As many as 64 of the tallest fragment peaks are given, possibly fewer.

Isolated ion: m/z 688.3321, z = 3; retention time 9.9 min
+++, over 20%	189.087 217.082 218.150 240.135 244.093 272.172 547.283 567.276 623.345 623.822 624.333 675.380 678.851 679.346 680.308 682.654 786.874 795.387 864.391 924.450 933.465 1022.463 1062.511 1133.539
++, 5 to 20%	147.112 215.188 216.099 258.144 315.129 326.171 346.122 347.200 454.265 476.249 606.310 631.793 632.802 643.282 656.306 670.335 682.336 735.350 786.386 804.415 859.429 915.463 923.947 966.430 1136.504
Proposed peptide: SEEKPVEKNGTEETSAEAK
Estimated probability: 0.99
Calculated monoisotopic mass: 2061.9702 Da
Precursor error: +2.1 ppm
Intensity explained: 41%
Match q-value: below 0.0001
Protein's organism: Nasonia vitripennis
Neutral mass: 2061.974 Da
Residues the ladder does not order: S1-E2, P5-V6, G10-T11, T14-E17
Ion assignments: y1 (147.112), a2 (189.087), b2 (217.082), y2 (218.150), int(PVE) (326.171), b3 (346.122), int(EKPV) (454.265), y6 (606.310), y12 2+ (632.802), b12-NH3 2+ (656.306), b6 (670.335), p-H2O 3+ (682.336), p-NH3 3+ (682.654), y7 (735.350), y15-H2O 2+ (786.386), y15-NH3 2+ (786.874), y15 2+ (795.387), y16 2+ (859.429), y8 (864.391), y17 2+ (923.947), y10 (1022.463), y11 (1136.504)
Further peaks fit a co-eluting peptide: NEAEEEKAETAR (2+), giving b2 (244.093), b3 (315.129), y3 (347.200), y4 (476.249), y5 (547.283), y6 (675.380), y7 (804.415), y8 (933.465), y10 (1133.539)

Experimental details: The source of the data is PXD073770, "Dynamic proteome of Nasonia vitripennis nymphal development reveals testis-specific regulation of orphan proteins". This one is from Nasonia vitripennis. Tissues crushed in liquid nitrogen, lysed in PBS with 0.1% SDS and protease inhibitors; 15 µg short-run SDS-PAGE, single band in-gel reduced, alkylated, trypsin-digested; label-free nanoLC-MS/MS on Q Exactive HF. The proteins had been digested by trypsin. The mass spectrometer used for acquisition was Q Exactive HF.